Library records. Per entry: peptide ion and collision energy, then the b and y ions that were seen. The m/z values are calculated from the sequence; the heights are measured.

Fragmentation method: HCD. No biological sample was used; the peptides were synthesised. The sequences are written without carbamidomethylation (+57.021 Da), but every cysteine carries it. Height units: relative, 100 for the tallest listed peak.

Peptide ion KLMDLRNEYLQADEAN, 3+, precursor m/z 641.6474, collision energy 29
133.061 ... 100% y_1
204.098 ... 24% y_2
242.186 ... 2% b_2
333.140 ... 3% y_3
373.227 ... 1% b_3
488.254 ... 7% b_4
500.766 ... 5% b_8^2
582.298 ... 17% b_9^2
638.840 ... 28% b_10^2
702.869 ... 42% b_11^2
738.387 ... 23% b_12^2
757.439 ... 2% b_6
795.901 ... 62% b_13^2
860.422 ... 53% b_14^2
895.941 ... 21% b_15^2
1000.524 ... 3% b_8
1163.588 ... 7% b_9
1276.672 ... 8% b_10

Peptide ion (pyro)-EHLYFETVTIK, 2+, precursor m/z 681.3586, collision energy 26
147.113 ... 12% y_1
249.098 ... 100% b_2
260.197 ... 7% y_2
361.245 ... 16% y_3
362.182 ... 81% b_3
460.313 ... 4% y_4
525.246 ... 28% b_4
551.764 ... 2% b_9^2
561.361 ... 9% y_5
625.843 ... 1% y_10^2
690.403 ... 17% y_6
801.357 ... 4% b_6
837.472 ... 30% y_7
902.404 ... 2% b_7
1000.535 ... 31% y_8
1102.520 ... 1% b_9
1113.619 ... 14% y_9

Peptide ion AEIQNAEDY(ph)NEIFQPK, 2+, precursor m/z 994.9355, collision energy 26
147.113 ... 2% y_1
201.087 ... 37% b_2
244.166 ... 100% y_2
314.171 ... 20% b_3
372.224 ... 28% y_3
442.230 ... 14% b_4
519.293 ... 44% y_4
556.273 ... 18% b_5
627.310 ... 25% b_6
632.377 ... 15% y_5
756.352 ... 2% b_7
761.419 ... 11% y_6
774.324 ... 3% y_12^2
838.354 ... 23% y_13^2
875.462 ... 12% y_7
894.896 ... 22% y_14^2
1118.492 ... 17% y_8
1233.519 ... 37% y_9
1357.494 ... 7% b_11
1362.561 ... 27% y_10
1433.599 ... 42% y_11
1547.641 ... 39% y_12

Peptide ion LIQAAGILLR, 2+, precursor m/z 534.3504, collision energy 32
175.119 ... 20% y_1
227.175 ... 19% b_2
288.203 ... 8% y_2
355.234 ... 10% b_3
401.287 ... 22% y_3
421.266 ... 4% y_8^2
426.271 ... 6% b_4
514.371 ... 4% y_4
571.393 ... 40% y_5
642.430 ... 42% y_6
713.467 ... 79% y_7
841.525 ... 100% y_8

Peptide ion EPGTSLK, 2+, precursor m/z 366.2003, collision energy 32
147.113 ... 76% y_1
260.197 ... 36% y_2
301.679 ... 21% y_6^2
347.229 ... 51% y_3
448.277 ... 12% y_4
505.298 ... 100% y_5
602.351 ... 5% y_6

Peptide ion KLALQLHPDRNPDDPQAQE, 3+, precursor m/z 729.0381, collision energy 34
148.060 ... 21% y_1
242.186 ... 7% b_2
276.119 ... 17% y_2
313.223 ... 4% b_3
347.156 ... 6% y_3
402.758 ... 4% b_7^2
426.307 ... 4% b_4
508.798 ... 2% b_9^2
554.366 ... 6% b_5
572.267 ... 12% y_5
586.849 ... 2% b_10^2
643.870 ... 8% b_11^2
667.450 ... 14% b_6
749.910 ... 16% b_13^2
804.509 ... 22% b_7
807.423 ... 100% b_14^2
855.950 ... 17% b_15^2
919.979 ... 28% b_16^2
955.498 ... 16% b_17^2
1016.589 ... 2% b_9
1019.527 ... 2% b_18^2
1381.598 ... 3% y_12

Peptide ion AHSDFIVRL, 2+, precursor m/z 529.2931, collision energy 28
209.103 ... 100% b_2
288.203 ... 3% y_2
296.135 ... 9% b_3
387.271 ... 3% y_3
411.162 ... 4% b_4
463.746 ... 9% b_8^2
493.775 ... 46% y_8^2
500.355 ... 4% y_4
558.231 ... 2% b_5
647.424 ... 11% y_5
671.315 ... 2% b_6
762.451 ... 11% y_6
849.483 ... 63% y_7

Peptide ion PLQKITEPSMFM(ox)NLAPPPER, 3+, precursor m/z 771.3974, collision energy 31
175.119 ... 7% y_1
211.144 ... 4% b_2
249.637 ... 4% y_4^2
298.164 ... 16% y_5^2
339.203 ... 9% b_3
401.214 ... 6% y_3
467.298 ... 5% b_4
497.782 ... 2% b_9^2
498.267 ... 16% y_4
563.302 ... 5% b_10^2
580.382 ... 7% b_5
595.320 ... 100% y_5
636.836 ... 5% b_11^2
666.357 ... 53% y_6
681.429 ... 3% b_6
710.354 ... 3% b_12^2
751.860 ... 1% y_13^2
767.376 ... 6% b_13^2
779.441 ... 8% y_7
810.472 ... 14% b_7
823.918 ... 3% b_14^2
859.436 ... 1% b_15^2
893.484 ... 12% y_8
994.557 ... 3% b_9
1040.519 ... 3% y_9
1125.597 ... 6% b_10
1187.588 ... 1% y_10
1272.666 ... 4% b_11

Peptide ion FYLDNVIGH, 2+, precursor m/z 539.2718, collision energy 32
156.077 ... 43% y_1
213.098 ... 89% y_2
311.139 ... 71% b_2
326.182 ... 60% y_3
384.206 ... 3% y_7^2
424.223 ... 4% b_3
425.251 ... 9% y_4
465.738 ... 3% y_8^2
539.294 ... 32% y_5
653.293 ... 1% b_5
654.321 ... 55% y_6
752.361 ... 1% b_6
767.405 ... 100% y_7
930.468 ... 20% y_8

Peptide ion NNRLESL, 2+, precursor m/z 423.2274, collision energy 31
132.102 ... 100% y_1
219.134 ... 99% y_2
385.194 ... 56% b_3
498.278 ... 28% b_4
617.362 ... 24% y_5
627.321 ... 99% b_5
714.353 ... 42% b_6
731.405 ... 41% y_6

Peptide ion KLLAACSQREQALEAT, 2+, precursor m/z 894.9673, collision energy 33
120.066 ... 22% y_1
191.103 ... 16% y_2
242.186 ... 42% b_2
320.145 ... 7% y_3
355.270 ... 56% b_3
426.307 ... 49% b_4
433.229 ... 4% y_4
497.345 ... 36% b_5
579.308 ... 9% b_10^2
643.338 ... 56% b_11^2
657.375 ... 9% b_6
678.856 ... 100% b_12^2
735.398 ... 58% b_13^2
744.407 ... 4% b_7
799.920 ... 93% b_14^2
835.438 ... 38% b_15^2
872.466 ... 4% b_8
917.469 ... 13% y_8
1028.567 ... 9% b_9
1045.527 ... 13% y_9
1132.559 ... 24% y_10
1157.609 ... 9% b_10
1285.668 ... 9% b_11
1292.590 ... 31% y_11
1356.705 ... 7% b_12
1363.627 ... 38% y_12
1434.664 ... 33% y_13
1469.789 ... 4% b_13
1547.748 ... 13% y_14

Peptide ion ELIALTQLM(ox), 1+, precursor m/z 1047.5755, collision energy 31
166.053 ... 30% y_1
243.134 ... 45% b_2
279.137 ... 100% y_2
356.218 ... 60% b_3
407.196 ... 18% y_3
427.255 ... 92% b_4
508.244 ... 40% y_4
540.339 ... 22% b_5
621.328 ... 14% y_5
641.387 ... 16% b_6
769.445 ... 13% b_7

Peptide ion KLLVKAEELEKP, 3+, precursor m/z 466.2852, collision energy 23
116.071 ... 100% y_1
242.186 ... 9% b_2
244.166 ... 8% y_2
291.721 ... 1% b_5^2
327.239 ... 3% b_6^2
355.270 ... 4% b_3
373.208 ... 4% y_3
391.760 ... 5% b_7^2
408.211 ... 4% y_7^2
454.339 ... 10% b_4
456.282 ... 4% b_8^2
472.258 ... 9% y_8^2
486.292 ... 5% y_4
512.824 ... 4% b_9^2
521.793 ... 11% y_9^2
577.345 ... 20% b_10^2
578.335 ... 62% y_10^2
582.434 ... 5% b_5
615.335 ... 8% y_5
634.877 ... 75% y_11^2
641.392 ... 76% b_11^2
744.377 ... 5% y_6
815.415 ... 5% y_7
911.556 ... 3% b_8
1024.640 ... 4% b_9
1153.683 ... 18% b_10

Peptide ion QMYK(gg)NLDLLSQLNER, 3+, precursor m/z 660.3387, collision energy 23
175.119 ... 2% y_1
260.106 ... 4% b_2
304.162 ... 3% y_2
330.177 ... 3% y_5^2
373.693 ... 11% y_6^2
418.204 ... 18% y_3
423.170 ... 2% b_3
430.235 ... 10% y_7^2
446.721 ... 2% b_6^2
486.777 ... 3% y_8^2
504.234 ... 5% b_7^2
531.289 ... 25% y_4
560.776 ... 15% b_8^2
617.318 ... 13% b_9^2
659.347 ... 26% y_5
724.864 ... 3% b_11^2
746.379 ... 100% y_6
778.923 ... 2% y_12^2
781.406 ... 2% b_12^2
859.463 ... 29% y_7
860.455 ... 23% y_13^2
892.435 ... 2% b_6
925.975 ... 2% y_14^2
972.547 ... 8% y_8
1007.461 ... 4% b_7
1087.574 ... 6% y_9
1120.546 ... 7% b_8
1233.630 ... 2% b_9